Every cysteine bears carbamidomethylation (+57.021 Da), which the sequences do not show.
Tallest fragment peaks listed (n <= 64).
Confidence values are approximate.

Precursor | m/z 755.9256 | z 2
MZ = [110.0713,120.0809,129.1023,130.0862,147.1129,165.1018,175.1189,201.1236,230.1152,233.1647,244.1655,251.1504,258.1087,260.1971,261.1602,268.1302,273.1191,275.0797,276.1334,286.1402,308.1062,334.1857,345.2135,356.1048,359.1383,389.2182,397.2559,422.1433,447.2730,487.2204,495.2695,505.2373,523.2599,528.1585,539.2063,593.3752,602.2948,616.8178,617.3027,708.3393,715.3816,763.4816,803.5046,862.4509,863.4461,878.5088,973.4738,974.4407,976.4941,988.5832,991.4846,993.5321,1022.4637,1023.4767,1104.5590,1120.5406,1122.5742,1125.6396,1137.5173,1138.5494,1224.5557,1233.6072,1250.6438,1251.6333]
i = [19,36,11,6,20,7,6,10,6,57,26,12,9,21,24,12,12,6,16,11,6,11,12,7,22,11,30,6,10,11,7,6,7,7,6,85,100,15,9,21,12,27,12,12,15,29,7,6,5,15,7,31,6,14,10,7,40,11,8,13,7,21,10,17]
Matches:
1. TGNLHGQPVSFLLK (0.99)
Chemical formula: C69H111N19O19
Error: +4.2 ppm
From protein: Arginase-1 (ARG1, Q2KJ64)
Residues: 137-150
Taxon: Bos taurus
Measured neutral mass: 1509.837 Da
Fragment ions:
- H immonium, 110.0713
- F immonium, 120.0809
- y1-H2O, 129.1023
- y1-NH3, 130.0862
- y1, 147.1129
- y2, 260.1971
- b3, 273.1191
- a5, 495.2695
- b5, 523.2599
- b7, 708.3393
- y7, 803.5046
- b10-H2O, 973.4738
- y9, 988.5832
- b10, 991.4846
- b11-H2O, 1120.5406
- y10, 1125.6396
- b11, 1138.5494
- b12, 1251.6333

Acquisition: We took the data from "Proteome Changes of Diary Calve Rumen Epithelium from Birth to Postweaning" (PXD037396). The specimen is from Bos taurus. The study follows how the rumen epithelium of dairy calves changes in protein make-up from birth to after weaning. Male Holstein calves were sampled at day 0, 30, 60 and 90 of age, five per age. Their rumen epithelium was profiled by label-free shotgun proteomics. Sample details: strain: Holstein; material: rumen epithelium. Proteins were cut into peptides with trypsin. Mass spectrometer Q Exactive HF, fragmentation HCD.